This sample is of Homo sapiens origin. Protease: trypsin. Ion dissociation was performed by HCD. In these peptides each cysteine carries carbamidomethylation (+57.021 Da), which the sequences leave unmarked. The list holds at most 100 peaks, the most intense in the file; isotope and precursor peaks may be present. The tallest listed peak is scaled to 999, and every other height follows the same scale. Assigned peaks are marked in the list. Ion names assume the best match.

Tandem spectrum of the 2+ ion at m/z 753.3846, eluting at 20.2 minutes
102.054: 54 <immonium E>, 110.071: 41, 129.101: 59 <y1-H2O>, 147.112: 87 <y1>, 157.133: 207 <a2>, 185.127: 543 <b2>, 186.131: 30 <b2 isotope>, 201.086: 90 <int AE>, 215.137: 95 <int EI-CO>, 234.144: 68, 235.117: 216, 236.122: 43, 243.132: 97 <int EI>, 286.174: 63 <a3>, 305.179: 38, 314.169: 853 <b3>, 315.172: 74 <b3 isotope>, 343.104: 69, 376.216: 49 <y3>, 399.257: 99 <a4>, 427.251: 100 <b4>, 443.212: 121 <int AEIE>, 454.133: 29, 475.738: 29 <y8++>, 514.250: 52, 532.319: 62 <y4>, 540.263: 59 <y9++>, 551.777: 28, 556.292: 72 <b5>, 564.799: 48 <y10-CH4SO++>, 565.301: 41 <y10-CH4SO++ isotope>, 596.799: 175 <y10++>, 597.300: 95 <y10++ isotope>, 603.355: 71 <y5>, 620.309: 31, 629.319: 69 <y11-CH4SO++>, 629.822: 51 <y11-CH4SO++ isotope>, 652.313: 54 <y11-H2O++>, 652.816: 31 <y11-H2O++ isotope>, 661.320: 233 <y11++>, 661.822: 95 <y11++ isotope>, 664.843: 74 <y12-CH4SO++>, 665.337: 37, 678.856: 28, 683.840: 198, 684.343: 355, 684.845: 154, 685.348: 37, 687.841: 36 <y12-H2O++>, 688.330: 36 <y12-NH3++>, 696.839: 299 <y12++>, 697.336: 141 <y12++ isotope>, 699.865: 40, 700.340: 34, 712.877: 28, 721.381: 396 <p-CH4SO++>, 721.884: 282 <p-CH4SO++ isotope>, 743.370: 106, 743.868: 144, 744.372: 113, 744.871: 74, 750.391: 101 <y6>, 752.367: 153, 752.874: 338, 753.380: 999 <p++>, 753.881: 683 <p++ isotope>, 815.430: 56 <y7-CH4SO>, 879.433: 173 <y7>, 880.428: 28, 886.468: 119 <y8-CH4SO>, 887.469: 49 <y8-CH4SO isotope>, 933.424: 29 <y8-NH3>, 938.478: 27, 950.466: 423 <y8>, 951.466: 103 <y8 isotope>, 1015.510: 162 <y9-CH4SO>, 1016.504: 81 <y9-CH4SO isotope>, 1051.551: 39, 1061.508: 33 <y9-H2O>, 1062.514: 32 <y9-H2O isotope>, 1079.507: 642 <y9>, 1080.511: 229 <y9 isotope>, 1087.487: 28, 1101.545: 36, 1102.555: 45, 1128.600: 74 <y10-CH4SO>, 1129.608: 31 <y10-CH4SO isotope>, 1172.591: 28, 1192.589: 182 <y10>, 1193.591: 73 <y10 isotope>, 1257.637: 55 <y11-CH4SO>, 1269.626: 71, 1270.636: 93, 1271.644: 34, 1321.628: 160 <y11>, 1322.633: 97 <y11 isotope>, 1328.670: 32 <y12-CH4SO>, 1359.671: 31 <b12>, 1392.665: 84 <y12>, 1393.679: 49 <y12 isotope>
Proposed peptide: IAEIEAEM(ox)ARTQK (very strong)
Mods: oxidation on M8
Chemical formula: C62H108N18O23S
Calculated monoisotopic mass: 1504.7555 Da
Precursor error: -0.6 ppm
Bond coverage: 11 of 12